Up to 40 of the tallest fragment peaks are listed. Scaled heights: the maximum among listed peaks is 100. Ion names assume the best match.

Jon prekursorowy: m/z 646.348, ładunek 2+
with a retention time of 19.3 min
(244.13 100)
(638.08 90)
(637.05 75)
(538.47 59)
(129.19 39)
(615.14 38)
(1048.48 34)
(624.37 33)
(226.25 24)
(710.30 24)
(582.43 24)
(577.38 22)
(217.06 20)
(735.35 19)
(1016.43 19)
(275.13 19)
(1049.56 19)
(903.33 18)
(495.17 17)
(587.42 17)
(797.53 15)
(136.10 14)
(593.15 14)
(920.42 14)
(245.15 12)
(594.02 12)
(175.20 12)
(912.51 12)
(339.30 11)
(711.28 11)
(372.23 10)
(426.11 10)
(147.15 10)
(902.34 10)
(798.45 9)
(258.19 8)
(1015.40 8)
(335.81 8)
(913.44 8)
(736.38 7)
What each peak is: y2 at 244.13, prec-H2O++ at 637.05, y9++ at 538.47, y1-H2O at 129.19, b9 at 1048.48, b6 at 710.30, y5 at 582.43, b2 at 217.06, b9 isotope at 1049.56, b8-NH3 at 903.33, b4 at 495.17, y7 at 797.53, Imm-Y at 136.10, b8 at 920.42, y8 at 912.51, b6 isotope at 711.28, y3 at 372.23, y1 at 147.15, b8-H2O at 902.34, y7 isotope at 798.45, y8 isotope at 913.44
Leading candidate: TDYDKSPLKPK
Assignment confidence: secure
Close rivals: n/a
Molecular formula: C58H94N14O19
Calculated monoisotopic mass: 1290.6820 Da
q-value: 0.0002
Protein: FERM domain-containing protein 4A (Frmd4a, Q8BIE6)
Residues: 585-595
Observed mass: 1290.681 Da
Order not shown by the fragments: T1-D2, K5-S6, P7-L8

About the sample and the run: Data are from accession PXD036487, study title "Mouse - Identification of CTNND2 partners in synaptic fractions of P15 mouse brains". organism=Mus musculus. The study seeks binding partners of the synaptic protein CTNND2 (delta-catenin) in developing synapses. Synaptic membrane fractions from postnatal day 15 mouse brains were immunoprecipitated with an anti-CTNND2 antibody or control rabbit IgG, and the bound proteins were identified by LC-MS/MS. enzyme=trypsin. Tandem mass spectra were obtained on Orbitrap Fusion by means of HCD fragmentation. Low-resolution MS/MS; allow 0.5 m/z on fragment masses.